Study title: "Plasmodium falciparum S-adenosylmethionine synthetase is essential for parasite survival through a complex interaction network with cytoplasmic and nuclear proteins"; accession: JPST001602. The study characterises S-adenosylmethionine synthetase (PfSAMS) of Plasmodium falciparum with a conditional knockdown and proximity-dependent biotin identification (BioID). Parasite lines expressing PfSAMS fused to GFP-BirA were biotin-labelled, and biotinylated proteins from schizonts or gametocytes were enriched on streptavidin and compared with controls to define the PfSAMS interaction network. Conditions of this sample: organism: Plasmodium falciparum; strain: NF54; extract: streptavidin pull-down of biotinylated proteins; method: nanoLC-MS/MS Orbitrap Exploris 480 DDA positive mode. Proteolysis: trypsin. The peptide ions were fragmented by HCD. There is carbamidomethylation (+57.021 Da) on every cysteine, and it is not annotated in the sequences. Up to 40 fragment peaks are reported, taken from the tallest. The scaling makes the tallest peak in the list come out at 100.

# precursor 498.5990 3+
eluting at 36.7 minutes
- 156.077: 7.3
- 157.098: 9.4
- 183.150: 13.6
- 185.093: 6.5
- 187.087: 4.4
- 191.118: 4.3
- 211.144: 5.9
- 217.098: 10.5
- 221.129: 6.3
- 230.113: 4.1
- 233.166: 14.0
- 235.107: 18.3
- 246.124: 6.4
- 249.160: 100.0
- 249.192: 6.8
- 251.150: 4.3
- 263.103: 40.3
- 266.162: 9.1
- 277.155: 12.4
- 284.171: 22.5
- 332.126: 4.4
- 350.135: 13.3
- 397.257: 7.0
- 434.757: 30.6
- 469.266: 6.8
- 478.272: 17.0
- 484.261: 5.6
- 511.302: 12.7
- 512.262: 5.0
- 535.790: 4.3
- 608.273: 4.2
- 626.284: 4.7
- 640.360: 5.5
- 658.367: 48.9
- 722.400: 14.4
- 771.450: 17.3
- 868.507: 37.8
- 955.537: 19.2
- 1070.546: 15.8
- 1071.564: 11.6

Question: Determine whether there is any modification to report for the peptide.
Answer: Nope.

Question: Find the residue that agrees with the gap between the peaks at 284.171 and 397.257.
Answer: Taking the difference yields 113.086, in agreement with leucine or isoleucine (L/I), residue mass 113.084.

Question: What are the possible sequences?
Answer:
- YIFDSPIFNLHK	99%

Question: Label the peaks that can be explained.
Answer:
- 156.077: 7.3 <unassigned>
- 157.098: 9.4 <SP-28 internal>
- 183.150: 13.6 <PI-28 internal>
- 185.093: 6.5 <SP internal>
- 187.087: 4.4 <unassigned>
- 191.118: 4.3 <unassigned>
- 211.144: 5.9 <PI internal>
- 217.098: 10.5 <unassigned>
- 221.129: 6.3 <unassigned>
- 230.113: 4.1 <unassigned>
- 233.166: 14.0 <unassigned>
- 235.107: 18.3 <FD-28 internal>
- 246.124: 6.4 <unassigned>
- 249.160: 100.0 <a2>
- 249.192: 6.8 <unassigned>
- 251.150: 4.3 <LH internal>
- 263.103: 40.3 <FD internal>
- 266.162: 9.1 <y2-18>
- 277.155: 12.4 <b2>
- 284.171: 22.5 <y2>
- 332.126: 4.4 <FDS-18 internal>
- 350.135: 13.3 <FDS internal>
- 397.257: 7.0 <y3>
- 434.757: 30.6 <y7^2+>
- 469.266: 6.8 <y8-18^2+>
- 478.272: 17.0 <y8^2+>
- 484.261: 5.6 <unassigned>
- 511.302: 12.7 <y4>
- 512.262: 5.0 <FNLH internal>
- 535.790: 4.3 <y9^2+>
- 608.273: 4.2 <b5-18>
- 626.284: 4.7 <b5>
- 640.360: 5.5 <unassigned>
- 658.367: 48.9 <y5>
- 722.400: 14.4 <PIFNLH internal>
- 771.450: 17.3 <y6>
- 868.507: 37.8 <y7>
- 955.537: 19.2 <y8>
- 1070.546: 15.8 <unassigned>
- 1071.564: 11.6 <unassigned>

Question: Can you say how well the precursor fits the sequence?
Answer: The calculated value is m/z 498.5978, and the resulting error is +2.5 ppm.

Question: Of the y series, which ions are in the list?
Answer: y2, y3, y4, y5, y6, y7, y8 and y9.